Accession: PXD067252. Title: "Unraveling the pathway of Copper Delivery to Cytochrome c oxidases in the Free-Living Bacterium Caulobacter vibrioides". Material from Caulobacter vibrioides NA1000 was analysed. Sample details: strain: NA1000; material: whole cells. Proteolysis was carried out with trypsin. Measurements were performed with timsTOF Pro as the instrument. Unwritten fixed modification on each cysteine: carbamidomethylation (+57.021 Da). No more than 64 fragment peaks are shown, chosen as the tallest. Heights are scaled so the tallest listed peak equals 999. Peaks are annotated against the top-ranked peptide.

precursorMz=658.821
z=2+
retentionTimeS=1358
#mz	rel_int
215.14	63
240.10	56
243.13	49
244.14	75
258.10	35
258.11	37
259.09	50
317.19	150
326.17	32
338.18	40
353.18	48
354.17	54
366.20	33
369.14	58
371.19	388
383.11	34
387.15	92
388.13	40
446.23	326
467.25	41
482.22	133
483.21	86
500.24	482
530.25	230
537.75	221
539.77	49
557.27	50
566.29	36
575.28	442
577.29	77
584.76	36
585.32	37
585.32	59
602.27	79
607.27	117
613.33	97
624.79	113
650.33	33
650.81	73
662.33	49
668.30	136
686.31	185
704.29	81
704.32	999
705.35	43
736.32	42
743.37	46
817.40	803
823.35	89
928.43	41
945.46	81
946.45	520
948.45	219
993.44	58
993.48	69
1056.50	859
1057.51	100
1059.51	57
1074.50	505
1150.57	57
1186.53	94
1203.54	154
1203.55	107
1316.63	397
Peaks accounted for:
  317.19 y3
  446.23 y4
  575.28 y5
  704.32 y6
  817.40 y7
  946.45 y8
  1074.50 y9
  537.75 y9(2+)
  1203.55 y10
  602.27 y10(2+)
  243.13 b2
  371.19 b3
  500.24 b4
  613.33 b5
  557.27 y5-18
  686.31 y6-18
  928.43 y8-18
  1056.50 y9-18
  1186.53 y10-17
  353.18 b3-18
  354.17 b3-17
  482.22 b4-18
  483.21 b4-17
  215.14 a2
  585.32 a5
  1316.63 parent
  240.10 EQ-18 internal
  258.11 EQ internal
  259.09 EE internal
  369.14 EQE-18 internal
  387.15 EQE internal
Top hit: IEQEIEEEAAR
Confidence in the match: almost certain, 99%
Chemical formula: C54H89N15O23 | Monoisotopic mass: 1315.6256 Da | Matched intensity: 76% | Bonds covered: 8 of 10 | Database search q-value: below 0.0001 | Protein match: Cell division protein FtsL (ftsL, A0A0H3CB25) | Protein positions: 49-59 | Neutral mass: 1315.627 Da